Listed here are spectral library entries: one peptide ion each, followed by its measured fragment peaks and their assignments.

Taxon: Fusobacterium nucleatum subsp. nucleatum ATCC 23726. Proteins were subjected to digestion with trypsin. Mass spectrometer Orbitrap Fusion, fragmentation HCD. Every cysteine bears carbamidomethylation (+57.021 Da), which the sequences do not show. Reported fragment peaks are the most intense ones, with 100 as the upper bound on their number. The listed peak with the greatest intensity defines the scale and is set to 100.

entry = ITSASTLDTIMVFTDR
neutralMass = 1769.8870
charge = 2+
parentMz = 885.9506
147.113/7
149.155/5
149.163/8
149.171/14
149.180/10
149.188/7
159.077/10 [internal SA]
159.092/10
169.134/5
171.077/15 [internal TS-H2O]
173.455/10
175.119/60 [y_1]
177.102/8
187.144/38 [a_2]
189.087/9 [internal TS]
197.129/24 [b_2-H2O]
200.143/4
201.124/9 [internal LD-CO]
205.097/11
211.144/5
215.139/35 [b_2]
217.082/7 [internal DT]
217.137/5
227.103/5
227.176/5
228.098/4 [internal SAS-H2O]
229.119/7 [internal LD]
242.114/21 [internal TSA-H2O]
246.109/6 [internal SAS]
255.150/11
260.125/8 [internal TSA]
262.119/6
266.150/24
268.166/8
272.176/18
278.114/7
284.161/44 [b_3-H2O]
288.204/30
290.147/7 [y_2]
302.172/6 [b_3]
307.145/10
311.136/12
312.156/7 [internal TLD-H2O]
327.204/5
329.146/18
330.167/14 [internal TLD]
337.188/5
346.179/5 [internal TIM]
347.158/6 [internal TSAS]
355.198/18 [b_4-H2O]
373.209/8 [b_4]
374.169/8 [y_3-NH3]
381.251/12
391.195/17 [y_3]
394.173/6
397.209/5
412.184/10
424.220/11
430.194/7
442.231/7 [b_5-H2O]
444.209/4
445.242/29
461.208/6 [internal DTIM]
476.179/5
494.189/6
494.335/21
507.257/7
521.237/7 [y_4-NH3]
525.267/11
538.263/46 [y_4]
543.278/10 [b_6-H2O]
607.419/9
637.332/23 [y_5]
768.372/58 [y_6]
797.363/10
810.437/4
881.456/33 [y_7]
926.404/9
938.475/4
964.490/4 [y_8-H2O]
982.504/76 [y_8]
1014.537/5
1041.435/8
1051.652/9
1079.521/8 [y_9-H2O]
1097.531/100 [y_9]
1101.590/5
1142.480/11
1168.602/15
1192.605/6 [y_10-H2O]
1210.614/58 [y_10]
1213.517/15
1311.661/45 [y_11]
1362.669/8
1363.675/9
1380.683/5
1398.694/54 [y_12]
1417.604/6
1469.732/15 [y_13]
1556.760/27 [y_14]
$$$$
Probability: 99%

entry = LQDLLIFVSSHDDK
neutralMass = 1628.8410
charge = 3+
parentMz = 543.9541
136.076/18
143.118/4
147.113/14 [y_1]
159.113/7 [internal VS-CO]
171.113/4
173.450/8
175.119/5
187.108/6 [internal VS]
197.129/4
199.181/29 [internal LL-CO]
201.124/51 [internal DL-CO]
208.097/12
216.098/3 [internal QD-CO]
219.150/18 [internal FV-CO]
225.099/8 [internal SH]
225.124/16 [b_2-NH3]
226.083/7
227.067/5
227.176/22 [internal LL]
229.119/71 [internal DL]
233.165/13 [internal IF-CO]
242.151/24 [b_2]
244.093/28 [internal QD]
247.145/5 [internal FV]
249.160/17
253.094/23 [internal HD]
258.145/8
261.160/9 [internal IF]
262.140/21 [y_2]
276.110/4
277.155/8
294.121/5 [internal SSH-H2O]
297.181/4
312.131/9 [internal SSH]
338.183/5
339.167/7 [b_3-H2O]
340.126/11 [internal SHD]
340.151/16 [b_3-NH3]
340.261/4 [internal LLI]
342.203/52 [internal DLL]
348.193/4
348.630/11
357.178/62 [b_3]
368.121/12 [internal HDD]
374.245/4 [internal LIF]
377.168/20 [y_3]
383.205/3
386.132/6
411.200/5 [internal VSSH]
425.241/17
427.158/23 [internal SSHD]
442.267/7 [a_4]
452.252/9 [b_4-H2O]
453.236/23 [b_4-NH3]
455.153/8 [internal SHDD]
455.288/13 [internal DLLI]
467.718/4 [y_8^2]
470.262/23 [b_4]
489.272/4
496.217/11 [y_4-H2O]
514.227/39 [y_4]
526.227/11
530.273/8
538.326/9
540.259/4
542.186/20
555.352/7 [a_5]
558.268/6
560.196/5
565.336/5 [b_5-H2O]
566.223/4
566.321/8 [b_5-NH3]
583.249/4 [y_5-H2O]
583.347/12 [b_5]
585.831/4
586.333/4
595.285/8
601.260/31 [y_5]
641.255/10
666.323/8
670.281/13 [y_6-H2O]
673.296/14
688.292/100 [y_6]
694.416/3
696.429/4 [b_6]
737.360/9
769.350/8 [y_7-H2O]
786.380/5
787.361/62 [y_7]
788.325/7
806.334/5
808.397/24
901.406/4
916.418/11 [y_8-H2O]
934.429/91 [y_8]
1029.504/4 [y_9-H2O]
1047.513/36 [y_9]
1160.597/10 [y_10]
1170.653/4
1171.658/6
$$$$
Probability: 98%